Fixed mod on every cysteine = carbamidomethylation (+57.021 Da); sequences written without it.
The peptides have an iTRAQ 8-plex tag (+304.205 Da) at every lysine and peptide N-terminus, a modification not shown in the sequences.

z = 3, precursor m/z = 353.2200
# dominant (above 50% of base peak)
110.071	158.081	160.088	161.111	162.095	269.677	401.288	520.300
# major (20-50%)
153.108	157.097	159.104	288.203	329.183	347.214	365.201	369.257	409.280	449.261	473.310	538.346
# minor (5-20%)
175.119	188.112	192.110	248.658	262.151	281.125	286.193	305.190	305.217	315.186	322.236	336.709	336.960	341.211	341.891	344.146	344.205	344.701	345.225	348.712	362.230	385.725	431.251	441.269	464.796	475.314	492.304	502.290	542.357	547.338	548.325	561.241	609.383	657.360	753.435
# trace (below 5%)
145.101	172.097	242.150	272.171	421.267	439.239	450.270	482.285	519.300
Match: GSAHLIR
Confidence: near certain, 99%
Alternatives: nothing close
Modified residues: only the fixed ones; Mass error: +3.3 ppm; Bond coverage: 6 of 6; Protein: Uncharacterized protein (PTTT1_LOCUS47399, A0A8J9SF99); Position in protein: 204-210; Residues whose order the peaks leave open: none
Peak labels: 110.071 immonium H | 175.119 y_1 | 269.677 y_4^2 | 288.203 y_2 | 305.190 y_5^2 | 329.183 b_4^2 | 347.214 precursor-H2O^3 | 348.712 y_6^2 | 362.230 b_1 | 385.725 b_5^2 | 401.288 y_3 | 421.267 a_2 | 431.251 b_2-H2O | 449.261 b_2 | 492.304 a_3 | 502.290 b_3-H2O | 520.300 b_3 | 538.346 y_4 | 609.383 y_5 | 657.360 b_4

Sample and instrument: Organism: Phaeodactylum tricornutum. The sample: material: cells. Digest: trypsin. Acquisition instrument: LTQ Orbitrap Velos.